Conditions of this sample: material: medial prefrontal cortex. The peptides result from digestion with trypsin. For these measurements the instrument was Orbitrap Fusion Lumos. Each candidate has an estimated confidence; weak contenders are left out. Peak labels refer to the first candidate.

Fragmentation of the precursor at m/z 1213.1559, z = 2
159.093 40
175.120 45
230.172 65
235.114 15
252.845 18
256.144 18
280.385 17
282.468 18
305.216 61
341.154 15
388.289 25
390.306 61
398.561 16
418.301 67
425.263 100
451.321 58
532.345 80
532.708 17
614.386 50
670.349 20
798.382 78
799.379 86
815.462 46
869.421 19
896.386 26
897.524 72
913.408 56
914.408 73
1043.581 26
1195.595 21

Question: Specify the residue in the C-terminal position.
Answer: Lysine (K)

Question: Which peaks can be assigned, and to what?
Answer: 451.32 y1+ | 614.39 y2+ | 897.52 y4+ | 418.30 b1+ | 532.35 b2+ | 815.46 b5+ | 1043.58 b7+ | 390.31 a1+ | 159.09 imm(W) | 305.22 cleaved tag

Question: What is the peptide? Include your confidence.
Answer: [TMTpro]-INPADIDLENEPWYK[TMTpro]
Conf.: 0.99
Next best: none close

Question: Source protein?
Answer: Isoform 2 of Sorbin and SH3 domain-containing protein 2 (Sorbs2, Q3UTJ2-2), residues 380 to 394 (shared; other genes: 2).

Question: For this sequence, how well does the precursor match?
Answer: The calculated m/z is 1213.1484, so the error is +6.2 ppm.

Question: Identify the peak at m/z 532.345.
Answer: The peak at m/z 532.345 is assigned to b2+, which represents the first 2 residues (IN), charge 1+.